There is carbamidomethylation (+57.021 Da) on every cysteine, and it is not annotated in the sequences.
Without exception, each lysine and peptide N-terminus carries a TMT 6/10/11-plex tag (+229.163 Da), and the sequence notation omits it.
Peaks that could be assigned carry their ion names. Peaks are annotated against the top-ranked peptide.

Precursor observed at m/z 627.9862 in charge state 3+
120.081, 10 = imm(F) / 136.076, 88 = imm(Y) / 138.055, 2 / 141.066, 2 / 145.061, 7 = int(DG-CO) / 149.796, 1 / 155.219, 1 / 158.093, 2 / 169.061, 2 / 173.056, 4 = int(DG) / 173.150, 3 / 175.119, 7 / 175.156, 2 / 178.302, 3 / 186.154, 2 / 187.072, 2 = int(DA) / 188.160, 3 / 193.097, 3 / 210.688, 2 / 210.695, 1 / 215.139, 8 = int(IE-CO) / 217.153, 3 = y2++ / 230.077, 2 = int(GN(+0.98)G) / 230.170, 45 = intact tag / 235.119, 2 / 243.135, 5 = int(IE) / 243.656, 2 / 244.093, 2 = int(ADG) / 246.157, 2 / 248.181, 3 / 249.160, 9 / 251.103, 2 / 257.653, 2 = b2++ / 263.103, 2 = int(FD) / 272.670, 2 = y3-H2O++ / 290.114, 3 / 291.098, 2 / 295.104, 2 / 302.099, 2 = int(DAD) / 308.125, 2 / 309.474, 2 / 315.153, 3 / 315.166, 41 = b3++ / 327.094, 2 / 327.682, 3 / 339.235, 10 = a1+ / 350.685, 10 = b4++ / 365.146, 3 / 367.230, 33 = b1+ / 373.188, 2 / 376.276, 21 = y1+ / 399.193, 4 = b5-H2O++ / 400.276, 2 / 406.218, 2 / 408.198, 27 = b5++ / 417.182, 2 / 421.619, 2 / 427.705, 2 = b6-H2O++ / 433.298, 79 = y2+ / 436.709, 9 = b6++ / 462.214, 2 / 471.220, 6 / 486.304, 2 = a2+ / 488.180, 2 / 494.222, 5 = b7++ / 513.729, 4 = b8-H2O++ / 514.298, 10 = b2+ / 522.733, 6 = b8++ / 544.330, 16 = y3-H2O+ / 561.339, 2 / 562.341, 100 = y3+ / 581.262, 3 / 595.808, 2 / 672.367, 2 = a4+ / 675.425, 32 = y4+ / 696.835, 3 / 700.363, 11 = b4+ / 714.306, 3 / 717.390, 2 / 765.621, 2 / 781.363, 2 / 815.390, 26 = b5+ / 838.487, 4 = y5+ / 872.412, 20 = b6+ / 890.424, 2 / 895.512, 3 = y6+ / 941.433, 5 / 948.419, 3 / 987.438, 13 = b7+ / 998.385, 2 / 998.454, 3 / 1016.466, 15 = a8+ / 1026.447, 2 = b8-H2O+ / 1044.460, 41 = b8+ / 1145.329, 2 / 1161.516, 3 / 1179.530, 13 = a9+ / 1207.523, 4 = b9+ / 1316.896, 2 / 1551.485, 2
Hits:
1. HFDADGN(+0.98)GYIEGK, 0.99
Monoisotopic mass: 1880.9310 Da | Share of listed intensity explained: 84% | Cleavages seen: 12 of 12 | Protein's organism: Mus musculus

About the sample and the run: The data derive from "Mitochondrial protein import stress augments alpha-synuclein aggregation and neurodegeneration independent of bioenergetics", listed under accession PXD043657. The sample derives from Mus musculus. Sample conditions: material: spinal cord, Triton X-100 insoluble fraction; extract: 0.5% Triton X-100 insoluble fraction. Proteolytic enzyme: trypsin. Acquisition instrument: Orbitrap Fusion Lumos.